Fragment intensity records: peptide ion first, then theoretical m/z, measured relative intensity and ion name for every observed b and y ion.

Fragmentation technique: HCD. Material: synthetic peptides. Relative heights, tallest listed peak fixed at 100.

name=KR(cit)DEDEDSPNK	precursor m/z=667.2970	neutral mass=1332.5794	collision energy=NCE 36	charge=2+
m/z  Int. [%]  label
147.113  14  y1
261.156  37  y2
358.208  90  y3
445.241  83  y4
689.310  13  y6
804.337  7  y7
933.380  43  y8
1048.406  100  y9

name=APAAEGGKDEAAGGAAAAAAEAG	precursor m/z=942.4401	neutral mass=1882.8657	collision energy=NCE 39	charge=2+
m/z  Int. [%]  label
147.076  11  y2
169.097  98  b2
240.134  100  b3
311.171  48  b4
440.214  36  b5
497.235  14  b6
499.233  7  b11^2
534.751  14  b12^2
554.257  20  b7
563.262  9  b13^2
591.773  36  b14^2
627.291  55  b15^2
662.810  49  b16^2
698.329  11  b17^2
733.847  6  b18^2
797.379  8  b9
926.421  21  b10
997.458  29  b11
1068.496  21  b12
1182.539  12  b14
1253.576  11  b15

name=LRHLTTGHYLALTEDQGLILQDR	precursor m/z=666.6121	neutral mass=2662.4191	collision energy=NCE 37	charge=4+
m/z  Int. [%]  label
175.119  35  y1
266.148  6  y4^2
270.192  5  b2
290.146  10  y2
418.204  35  y3
458.759  40  b8^2
520.335  4  b4
531.289  100  y4
540.291  48  b9^2
596.833  42  b10^2
621.383  3  b5
632.352  83  b11^2
636.331  8  b17^3
644.373  88  y5
688.893  22  b12^2
722.431  4  b6
739.417  6  b13^2
757.457  17  y6
779.452  8  b7
803.939  7  b14^2
814.478  42  y7
830.443  3  b22^3
861.452  16  b15^2
874.465  2  y15^2
916.511  16  b8
925.481  12  b16^2
953.992  19  b17^2
1057.564  4  y9
1079.574  9  b9
1192.659  8  b10
1263.696  5  b11

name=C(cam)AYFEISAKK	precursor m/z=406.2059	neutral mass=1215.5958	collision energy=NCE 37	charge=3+
m/z  Int. [%]  label
147.113  19  y1
217.142  5  y4^2
232.075  65  b2
275.208  30  y2
346.245  16  y3
395.138  100  b3
433.277  63  y4
542.207  5  b4
546.361  17  y5
675.404  10  y6
822.472  5  y7

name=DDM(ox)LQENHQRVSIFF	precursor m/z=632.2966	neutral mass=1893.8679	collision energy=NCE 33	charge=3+
m/z  Int. [%]  label
166.086  100  y1
231.061  12  b2
313.155  28  y2
378.097  28  b3
491.181  2  b4
517.283  2  y8^2
642.275  11  b10^2
691.810  6  b11^2
702.855  3  y11^2
735.326  22  b12^2
759.397  7  y12^2
768.440  3  y6
791.868  4  b13^2
865.402  2  b14^2
896.499  3  y7
1033.558  1  y8

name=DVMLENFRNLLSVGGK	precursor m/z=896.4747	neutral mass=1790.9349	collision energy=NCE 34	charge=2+
m/z  Int. [%]  label
147.113  26  y1
204.134  34  y2
215.103  47  b2
261.156  100  y3
346.143  35  b3
360.224  29  y4
447.256  51  y5
459.227  8  b4
560.266  5  b9^2
560.340  13  y6
588.270  4  b5
602.844  10  y11^2
616.808  10  b10^2
667.365  5  y12^2
673.424  4  y7
716.866  3  b12^2
723.907  12  y13^2
787.467  3  y8
789.427  26  y14^2
838.961  11  y15^2
849.381  2  b7
943.568  7  y9
1005.482  7  b8
1090.637  10  y10
1119.525  15  b9
1204.680  29  y11
1232.609  19  b10
1333.722  28  y12
1345.693  28  b11
1432.725  27  b12
1446.806  19  y13
1531.794  16  b13
1577.847  9  y14
1588.815  11  b14
1645.837  10  b15

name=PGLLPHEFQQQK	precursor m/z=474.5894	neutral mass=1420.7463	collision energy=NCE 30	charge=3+
m/z  Int. [%]  label
147.113  16  y1
155.081  25  b2
268.166  28  b3
275.171  7  y2
308.184  26  b6^2
372.706  21  b7^2
381.250  18  b4
403.230  5  y3
446.240  9  b8^2
472.733  29  y7^2
478.302  26  b5
510.269  12  b9^2
521.259  100  y8^2
531.289  7  y4
574.298  6  b10^2
577.801  12  y9^2
615.361  4  b6
634.343  4  y10^2
662.854  35  y11^2
678.357  28  y5
744.404  3  b7
807.400  36  y6
891.472  4  b8
944.458  10  y7
1019.531  6  b9
1041.511  38  y8